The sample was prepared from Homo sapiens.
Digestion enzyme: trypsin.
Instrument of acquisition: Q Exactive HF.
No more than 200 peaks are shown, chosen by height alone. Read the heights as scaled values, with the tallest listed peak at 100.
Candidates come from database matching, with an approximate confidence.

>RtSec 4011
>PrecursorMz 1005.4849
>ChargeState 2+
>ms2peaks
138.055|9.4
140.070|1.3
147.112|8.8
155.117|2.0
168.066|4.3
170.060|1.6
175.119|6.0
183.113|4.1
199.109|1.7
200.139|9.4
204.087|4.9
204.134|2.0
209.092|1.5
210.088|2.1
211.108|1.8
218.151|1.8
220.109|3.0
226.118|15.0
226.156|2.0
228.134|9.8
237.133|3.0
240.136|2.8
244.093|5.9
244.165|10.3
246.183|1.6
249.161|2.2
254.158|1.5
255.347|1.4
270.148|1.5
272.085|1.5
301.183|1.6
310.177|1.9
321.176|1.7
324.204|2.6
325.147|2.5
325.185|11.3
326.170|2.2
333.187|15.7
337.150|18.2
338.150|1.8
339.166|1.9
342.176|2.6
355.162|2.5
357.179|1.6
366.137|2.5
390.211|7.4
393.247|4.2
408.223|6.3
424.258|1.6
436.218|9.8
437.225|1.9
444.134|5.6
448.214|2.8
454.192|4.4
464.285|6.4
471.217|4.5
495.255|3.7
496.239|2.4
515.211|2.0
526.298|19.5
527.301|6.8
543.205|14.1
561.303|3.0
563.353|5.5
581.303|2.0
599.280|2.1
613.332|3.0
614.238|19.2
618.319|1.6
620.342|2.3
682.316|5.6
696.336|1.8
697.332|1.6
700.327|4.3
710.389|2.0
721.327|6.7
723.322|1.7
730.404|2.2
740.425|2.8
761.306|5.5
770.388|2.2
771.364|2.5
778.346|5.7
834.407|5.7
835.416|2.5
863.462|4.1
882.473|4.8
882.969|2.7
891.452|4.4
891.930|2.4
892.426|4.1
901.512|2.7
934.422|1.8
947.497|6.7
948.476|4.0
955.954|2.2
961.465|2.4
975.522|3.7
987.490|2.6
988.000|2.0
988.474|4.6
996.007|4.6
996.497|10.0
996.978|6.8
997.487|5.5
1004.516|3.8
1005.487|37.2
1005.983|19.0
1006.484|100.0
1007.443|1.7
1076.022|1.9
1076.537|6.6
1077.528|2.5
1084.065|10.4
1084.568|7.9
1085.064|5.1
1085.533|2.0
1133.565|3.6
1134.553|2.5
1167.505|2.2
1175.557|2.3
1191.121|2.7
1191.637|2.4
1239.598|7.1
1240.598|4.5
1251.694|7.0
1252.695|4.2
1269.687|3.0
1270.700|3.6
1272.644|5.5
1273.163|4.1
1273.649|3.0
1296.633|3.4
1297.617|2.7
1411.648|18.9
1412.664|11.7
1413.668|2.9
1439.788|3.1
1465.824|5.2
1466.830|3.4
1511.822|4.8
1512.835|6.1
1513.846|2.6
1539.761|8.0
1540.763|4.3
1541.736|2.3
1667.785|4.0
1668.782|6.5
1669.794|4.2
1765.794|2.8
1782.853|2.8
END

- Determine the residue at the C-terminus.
  Arginine (R)

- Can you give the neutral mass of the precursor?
  Mass (neutral) 2008.955 Da, computed as (m/z − 1.00728) × 2.

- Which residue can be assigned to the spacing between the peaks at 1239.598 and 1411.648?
  It works out to 172.050, which fits aspartate (D) with carbamidomethylation (residue mass 172.048).

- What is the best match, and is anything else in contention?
  1. NLNEKD(cam)YELLC(cam)LDGTR, probability 0.85

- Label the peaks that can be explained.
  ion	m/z
y1	175.12
y3	333.19
y4	448.21
y5	561.30
y6	721.33
y7	834.41
y8	947.50
y9	1076.54
y10	1239.60
y11	1411.65
y12	1539.76
y12(2+)	770.39
y13	1668.78
y14	1782.85
y14(2+)	891.93
y15(2+)	948.48
b2	228.13
b3	342.18
b4	471.22
b6	771.36
b7	934.42
y14-NH3	1765.79
b2-NH3	211.11
b3-NH3	325.15
b4-NH3	454.19
b5-H2O	581.30
a2	200.14
parent-NH3(2+)	996.98
parent(2+)	1005.49
int. LNE-H2O	339.17
int. LNE	357.18
y7 iso1	835.42
y14(2+) iso1	892.43
parent-NH3(2+) iso1	997.49
parent(2+) iso1	1005.98
y10 iso1	1240.60
y11 iso1	1412.66
y11 iso2	1413.67
y12 iso1	1540.76
y13 iso1	1669.79

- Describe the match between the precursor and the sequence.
  m/z (calc) = 1005.4835; error = +1.4 ppm.